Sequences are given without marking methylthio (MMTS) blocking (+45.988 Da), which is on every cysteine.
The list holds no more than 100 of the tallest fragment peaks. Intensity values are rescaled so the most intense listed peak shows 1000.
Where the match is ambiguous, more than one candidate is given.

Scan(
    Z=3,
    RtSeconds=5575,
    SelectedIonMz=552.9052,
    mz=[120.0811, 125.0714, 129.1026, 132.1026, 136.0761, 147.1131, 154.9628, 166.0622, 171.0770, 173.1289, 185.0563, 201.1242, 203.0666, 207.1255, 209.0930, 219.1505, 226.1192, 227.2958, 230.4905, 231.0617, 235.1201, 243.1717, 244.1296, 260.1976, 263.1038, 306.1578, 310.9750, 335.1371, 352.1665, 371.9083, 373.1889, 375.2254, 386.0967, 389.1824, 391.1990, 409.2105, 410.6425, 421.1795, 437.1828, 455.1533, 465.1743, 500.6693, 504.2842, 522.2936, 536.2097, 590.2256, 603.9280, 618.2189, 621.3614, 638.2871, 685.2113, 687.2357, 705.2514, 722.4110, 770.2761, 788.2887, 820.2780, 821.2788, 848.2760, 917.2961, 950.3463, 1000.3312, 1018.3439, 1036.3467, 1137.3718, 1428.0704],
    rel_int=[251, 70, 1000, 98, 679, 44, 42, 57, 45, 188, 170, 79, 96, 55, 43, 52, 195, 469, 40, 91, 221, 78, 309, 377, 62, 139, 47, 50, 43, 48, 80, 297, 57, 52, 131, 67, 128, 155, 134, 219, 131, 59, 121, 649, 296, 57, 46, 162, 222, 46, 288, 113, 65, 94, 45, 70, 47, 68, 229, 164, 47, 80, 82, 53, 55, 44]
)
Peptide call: DDPHACYSTVFDKL, very strong
Modifications: only the fixed ones; Molecular formula: C72H105N17O24S2; Precursor mass error: -1.3 ppm; Cleavages seen: 11 of 13; Precursor neutral mass: 1655.694 Da; Residues the ladder does not order: P3-H4
Peak identities: 136.0761 = Y immonium | 522.2936 = y4 | 260.1976 = y2 | 244.1296 = internal DK | 375.2254 = y3 | 536.2097 = b5 | 685.2113 = b6 | 120.0811 = F immonium | 848.2760 = b7 | 621.3614 = y5 | 235.1201 = internal PH | 455.1533 = internal PHAC | 173.1289 = internal TV-28 | 917.2961 = b8-18 | 618.2189 = internal PHACY | 306.1578 = internal PHA | 437.1828 = a4 | 391.1990 = internal FDK | 465.1743 = b4 | 504.2842 = y4-18 | 132.1026 = y1 | 203.0666 = a2 | 722.4110 = y6 | 231.0617 = b2 | 1018.3439 = b9-18 | 201.1242 = internal TV | 243.1717 = y2-17 | 705.2514 = internal PHACYS | 263.1038 = internal FD | 207.1255 = internal PH-28 | 1036.3467 = b9 | 820.2780 = a7

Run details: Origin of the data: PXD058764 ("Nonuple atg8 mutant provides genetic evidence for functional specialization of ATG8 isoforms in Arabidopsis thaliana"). The sample was obtained from Arabidopsis thaliana. Experimental condition: strain: Col-0; material: seedlings, 7-day-old; extract: streptavidin pull-down of biotinylated proteins, on-bead trypsin digest. Digested with trypsin. These are HCD spectra acquired on Orbitrap Exploris 480.